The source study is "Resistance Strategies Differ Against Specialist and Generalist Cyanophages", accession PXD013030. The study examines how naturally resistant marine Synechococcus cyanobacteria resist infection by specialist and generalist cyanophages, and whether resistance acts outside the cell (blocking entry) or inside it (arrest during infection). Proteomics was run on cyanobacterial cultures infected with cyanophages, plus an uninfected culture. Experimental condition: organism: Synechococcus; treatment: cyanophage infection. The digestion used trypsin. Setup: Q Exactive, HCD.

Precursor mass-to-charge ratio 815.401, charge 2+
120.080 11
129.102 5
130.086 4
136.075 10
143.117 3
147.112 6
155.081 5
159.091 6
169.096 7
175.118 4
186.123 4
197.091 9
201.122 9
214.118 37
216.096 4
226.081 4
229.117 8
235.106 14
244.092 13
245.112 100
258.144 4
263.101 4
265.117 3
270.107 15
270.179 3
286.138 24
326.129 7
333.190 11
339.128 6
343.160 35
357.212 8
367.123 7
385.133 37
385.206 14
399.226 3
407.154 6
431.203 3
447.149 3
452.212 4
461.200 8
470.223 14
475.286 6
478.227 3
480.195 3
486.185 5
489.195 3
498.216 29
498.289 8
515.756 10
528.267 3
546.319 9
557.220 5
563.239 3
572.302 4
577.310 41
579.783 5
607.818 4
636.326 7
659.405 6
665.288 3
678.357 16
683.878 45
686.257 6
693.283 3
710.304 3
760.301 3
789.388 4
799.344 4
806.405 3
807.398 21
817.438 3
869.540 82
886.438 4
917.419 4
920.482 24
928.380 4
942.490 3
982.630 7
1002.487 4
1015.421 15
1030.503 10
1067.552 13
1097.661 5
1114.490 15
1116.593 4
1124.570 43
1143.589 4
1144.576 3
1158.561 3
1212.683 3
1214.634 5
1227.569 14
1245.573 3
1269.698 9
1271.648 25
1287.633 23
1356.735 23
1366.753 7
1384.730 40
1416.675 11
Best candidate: VNEYGFIETPFWK
ID confidence: 99%
Lower-ranked matches: none
Mods: none; Chemical formula: C80H108N16O21; Calculated mass: 1628.7875 Da; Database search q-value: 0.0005
Ions assigned:
F immonium 120.080
y1-H2O 129.102
y1-NH3 130.086
Y immonium 136.075
y1 147.112
W immonium 159.091
a2 186.123
b2-NH3 197.091
b2 214.118
b3-NH3 326.129
y2 333.190
b3 343.160
internal NEY 407.154
internal PFW 431.203
b4-NH3 489.195
b5 563.239
y4 577.310
y5 678.357
b6-NH3 693.283
b6 710.304
y6-H2O 789.388
y6 807.398
y7 920.482
y8 1067.552
y9 1124.570
y10 1287.633
y11 1416.675